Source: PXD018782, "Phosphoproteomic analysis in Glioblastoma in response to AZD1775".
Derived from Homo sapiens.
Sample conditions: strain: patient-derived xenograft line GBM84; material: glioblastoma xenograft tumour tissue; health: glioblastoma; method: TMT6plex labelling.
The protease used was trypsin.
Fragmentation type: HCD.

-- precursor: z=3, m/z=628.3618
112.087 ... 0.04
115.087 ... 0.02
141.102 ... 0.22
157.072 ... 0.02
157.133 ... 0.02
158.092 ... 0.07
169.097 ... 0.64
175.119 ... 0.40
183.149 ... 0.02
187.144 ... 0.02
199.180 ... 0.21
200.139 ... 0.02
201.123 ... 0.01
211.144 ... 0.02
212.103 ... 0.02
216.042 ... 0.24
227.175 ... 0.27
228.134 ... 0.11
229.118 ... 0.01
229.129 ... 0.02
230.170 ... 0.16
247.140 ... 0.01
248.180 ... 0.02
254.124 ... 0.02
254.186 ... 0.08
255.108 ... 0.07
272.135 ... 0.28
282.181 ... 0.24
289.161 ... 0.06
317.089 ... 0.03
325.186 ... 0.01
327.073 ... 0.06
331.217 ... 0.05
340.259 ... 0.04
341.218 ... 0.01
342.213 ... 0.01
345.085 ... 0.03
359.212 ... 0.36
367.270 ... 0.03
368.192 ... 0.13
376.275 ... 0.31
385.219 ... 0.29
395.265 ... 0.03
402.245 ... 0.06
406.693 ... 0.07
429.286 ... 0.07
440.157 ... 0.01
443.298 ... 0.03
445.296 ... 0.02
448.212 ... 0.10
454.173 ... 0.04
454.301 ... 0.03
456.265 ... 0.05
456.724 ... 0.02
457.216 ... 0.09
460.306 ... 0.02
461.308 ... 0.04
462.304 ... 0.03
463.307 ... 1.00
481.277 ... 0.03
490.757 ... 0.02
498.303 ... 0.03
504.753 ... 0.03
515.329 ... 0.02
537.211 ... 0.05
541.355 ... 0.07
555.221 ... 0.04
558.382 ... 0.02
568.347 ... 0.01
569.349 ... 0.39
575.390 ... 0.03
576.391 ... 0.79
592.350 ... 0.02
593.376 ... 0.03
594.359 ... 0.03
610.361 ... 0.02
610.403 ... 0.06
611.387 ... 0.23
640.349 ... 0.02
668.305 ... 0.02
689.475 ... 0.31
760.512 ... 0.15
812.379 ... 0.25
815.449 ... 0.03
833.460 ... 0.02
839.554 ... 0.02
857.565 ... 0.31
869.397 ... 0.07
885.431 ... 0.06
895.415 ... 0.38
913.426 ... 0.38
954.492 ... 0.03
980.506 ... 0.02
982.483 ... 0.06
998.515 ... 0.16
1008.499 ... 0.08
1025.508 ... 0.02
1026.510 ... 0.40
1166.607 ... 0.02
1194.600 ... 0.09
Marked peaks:
ion	m/z
y1 +K(+229.16)	376.275
y2 +S	463.307
y3 +I	576.391
y4 +I	689.475
y5 +A	760.512
y6 +P	857.565
y6++	429.286
b1 +(+229.16)-E	359.212
b2 +P	456.265
b3 +I	569.349
b4 +Y(+79.97)	812.379
b5 +T	913.426
b6 +L	1026.510
b8 +PA	1194.600
y2-H2O	445.296
y3-H2O	558.382
y6-H2O	839.554
b5-H2O	895.415
b6-H2O	1008.499
a1	331.217
a3	541.355
a5	885.431
a6	998.515
a8	1166.607
internal PA-CO	141.102
internal PA	169.097
internal PI-CO	183.149
internal II-CO	199.180
internal IS	201.123
internal PI	211.144
internal II	227.175
internal LPA	282.181
internal Y(+79.97)T-CO	317.089
internal Y(+79.97)T-H2O	327.073
internal Y(+79.97)T	345.085
internal LPAI	395.265
internal PIY(+79.97)	454.173
internal PIY(+79.97)T	555.221
internal PIY(+79.97)TL	668.305
Y(ph) immonium	216.042
whole tag	230.170
Peptide: (+229.16)-EPIY(+79.97)TLPAIISK(+229.16)
Assignment confidence: near certain, 99%
Calculated mass: 1882.0622 Da; Precursor mass error: +0.7 ppm; Cleavages seen: 11 of 11; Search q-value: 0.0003; Protein: Rho GTPase-activating protein 42 (ARHGAP42, A6NI28); Residues the ladder does not order: none